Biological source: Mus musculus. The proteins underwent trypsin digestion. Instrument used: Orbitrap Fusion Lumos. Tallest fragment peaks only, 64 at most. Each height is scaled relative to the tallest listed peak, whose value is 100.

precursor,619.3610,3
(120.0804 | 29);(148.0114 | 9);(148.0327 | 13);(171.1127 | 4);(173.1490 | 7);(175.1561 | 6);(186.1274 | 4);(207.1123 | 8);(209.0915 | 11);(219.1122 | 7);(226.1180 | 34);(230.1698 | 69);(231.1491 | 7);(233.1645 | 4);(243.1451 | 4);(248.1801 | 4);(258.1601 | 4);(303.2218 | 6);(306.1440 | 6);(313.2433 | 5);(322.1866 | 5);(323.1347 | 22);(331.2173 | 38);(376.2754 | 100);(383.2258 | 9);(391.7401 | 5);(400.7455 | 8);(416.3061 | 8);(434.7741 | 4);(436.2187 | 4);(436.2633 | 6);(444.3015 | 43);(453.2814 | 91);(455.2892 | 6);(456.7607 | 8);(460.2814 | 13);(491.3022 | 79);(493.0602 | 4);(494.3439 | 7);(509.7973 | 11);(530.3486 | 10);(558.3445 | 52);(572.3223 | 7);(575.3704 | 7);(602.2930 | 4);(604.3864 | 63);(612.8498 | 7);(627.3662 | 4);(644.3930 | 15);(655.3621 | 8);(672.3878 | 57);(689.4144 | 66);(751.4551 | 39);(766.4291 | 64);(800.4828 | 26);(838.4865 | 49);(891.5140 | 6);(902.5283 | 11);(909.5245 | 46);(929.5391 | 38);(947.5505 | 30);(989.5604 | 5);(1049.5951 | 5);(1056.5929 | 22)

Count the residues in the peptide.
A total of 12 residues.

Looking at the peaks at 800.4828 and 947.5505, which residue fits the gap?
Measured gap 147.0677 versus residue mass 147.0684: a match to phenylalanine (F).

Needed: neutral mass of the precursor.
Taking the proton mass 1.00728 off the m/z and then multiplying by 3 gives 1855.061 Da.

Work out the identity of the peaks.
120.0804 = F immonium, 219.1122 = FA internal, 230.1698 = tag ion, 306.1440 = FAS internal, 376.2754 = y1, 391.7401 = b5-H2O++, 400.7455 = b5++, 491.3022 = y2, 509.7973 = b7++, 604.3864 = y3, 751.4551 = y4, 800.4828 = b5, 838.4865 = y5, 891.5140 = y6-H2O, 909.5245 = y6, 929.5391 = b6-H2O, 947.5505 = b6, 1056.5929 = y7

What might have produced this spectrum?
TLNNK(tmt)FASFIDK(tmt) (confidence 0.99)

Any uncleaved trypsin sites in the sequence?
1 (after K5).

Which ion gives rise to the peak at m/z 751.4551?
The annotation at m/z 751.4551 is y4, which stands for the last 4 residues (FIDK), charge 1+.

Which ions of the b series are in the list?
b5, b6 and b7.

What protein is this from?
Keratin, type II cytoskeletal 75 (Krt75, Q8BGZ7), residues 156 to 167 (other genes whose proteins hold it: 16).